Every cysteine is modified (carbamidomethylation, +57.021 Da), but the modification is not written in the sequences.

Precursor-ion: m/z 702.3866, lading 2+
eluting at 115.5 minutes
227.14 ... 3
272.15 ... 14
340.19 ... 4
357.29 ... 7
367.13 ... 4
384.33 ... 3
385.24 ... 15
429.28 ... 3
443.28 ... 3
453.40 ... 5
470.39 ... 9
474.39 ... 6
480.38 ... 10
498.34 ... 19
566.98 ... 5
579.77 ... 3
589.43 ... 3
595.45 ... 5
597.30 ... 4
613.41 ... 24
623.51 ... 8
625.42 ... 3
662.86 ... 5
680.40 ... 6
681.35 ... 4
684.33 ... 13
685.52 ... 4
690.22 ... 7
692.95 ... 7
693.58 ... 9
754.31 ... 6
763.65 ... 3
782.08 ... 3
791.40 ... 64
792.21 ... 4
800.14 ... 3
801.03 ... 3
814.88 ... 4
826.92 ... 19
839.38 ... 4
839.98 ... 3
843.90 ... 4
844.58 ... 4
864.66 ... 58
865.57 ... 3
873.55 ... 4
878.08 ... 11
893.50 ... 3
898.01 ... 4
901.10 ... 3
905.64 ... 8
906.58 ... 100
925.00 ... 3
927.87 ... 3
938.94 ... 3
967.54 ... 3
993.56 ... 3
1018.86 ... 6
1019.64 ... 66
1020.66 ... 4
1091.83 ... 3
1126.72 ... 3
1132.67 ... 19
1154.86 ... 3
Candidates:
1. TGLLLDPYFAGTK(+8.01) 99%
Molecular formula: C60[13C]6H102N12[15N]2O19
Calculated mass: 1402.7588 Da
Error: -0.1 ppm
Share of listed intensity explained: 59%
Cleavages seen: 7 of 12
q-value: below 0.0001
Organism: Staphylococcus aureus
Residues the ladder does not order: T1-G2, P7-Y8, A10-K13
Fragment ions:
906.58  y8
1019.64  y9
791.40  y7
613.41  b6
1132.67  y10
498.34  b5
385.24  b4
272.15  b3
480.38  b5-H2O
470.39  a5
693.58  prec-H2O^2
623.51  y11^2
357.29  a4
595.45  b6-H2O
566.98  y10^2
792.21  y7 13C
873.55  b8
384.33  y4

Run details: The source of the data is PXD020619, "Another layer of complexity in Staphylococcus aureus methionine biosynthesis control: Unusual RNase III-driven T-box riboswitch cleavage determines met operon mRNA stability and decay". The sample originates from Staphylococcus aureus subsp. aureus str. Newman. Digestion was done with trypsin. Fragment ions were generated by CID. The fragment scans are low resolution (about ±0.5 m/z).